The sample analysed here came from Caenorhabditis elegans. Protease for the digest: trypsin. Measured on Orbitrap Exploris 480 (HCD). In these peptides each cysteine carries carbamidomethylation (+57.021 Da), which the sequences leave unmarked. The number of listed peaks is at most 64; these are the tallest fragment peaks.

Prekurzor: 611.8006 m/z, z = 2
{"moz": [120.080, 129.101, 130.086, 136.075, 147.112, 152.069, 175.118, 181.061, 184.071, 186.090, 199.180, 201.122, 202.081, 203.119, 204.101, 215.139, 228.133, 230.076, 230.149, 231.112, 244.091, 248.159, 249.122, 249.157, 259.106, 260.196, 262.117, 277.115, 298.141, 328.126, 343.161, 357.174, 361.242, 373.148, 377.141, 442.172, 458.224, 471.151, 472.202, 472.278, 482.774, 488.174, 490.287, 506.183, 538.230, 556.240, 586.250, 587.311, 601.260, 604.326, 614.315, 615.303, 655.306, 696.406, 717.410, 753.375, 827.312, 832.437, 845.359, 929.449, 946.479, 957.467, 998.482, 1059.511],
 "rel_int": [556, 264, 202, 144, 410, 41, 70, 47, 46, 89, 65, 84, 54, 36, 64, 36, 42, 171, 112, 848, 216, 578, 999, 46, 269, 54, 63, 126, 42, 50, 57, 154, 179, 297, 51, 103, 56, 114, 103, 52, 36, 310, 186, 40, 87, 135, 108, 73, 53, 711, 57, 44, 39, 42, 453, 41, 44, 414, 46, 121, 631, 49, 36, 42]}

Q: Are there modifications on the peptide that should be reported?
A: No reportable modification.

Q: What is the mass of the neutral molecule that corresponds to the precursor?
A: 1221.587 Da, from (m/z − 1.00728) × 2.

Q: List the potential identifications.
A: EFNDINEITK
Conf.: secure, 99%
Alternatives: nothing close

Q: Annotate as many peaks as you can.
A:
y1	147.112
y2	248.159
y3	361.242
y4	490.287
y5	604.326
y6	717.410
y7	832.437
y8	946.479
b2	277.115
b4	506.183
y1-H2O	129.101
y1-NH3	130.086
y2-H2O	230.149
y4-H2O	472.278
y8-NH3	929.449
b2-H2O	259.106
b3-H2O	373.148
b4-H2O	488.174
b5-H2O	601.260
a2	249.122
internal-ND-CO	202.081
internal-IT	215.139
internal-IN	228.133
internal-ND	230.076
internal-NE	244.091
internal-FN	262.117
internal-NDI	343.161
internal-INE	357.174
internal-FND	377.141
internal-NEIT	458.224
internal-DINE	472.202
imm. F	120.080

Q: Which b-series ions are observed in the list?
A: b2 and b4.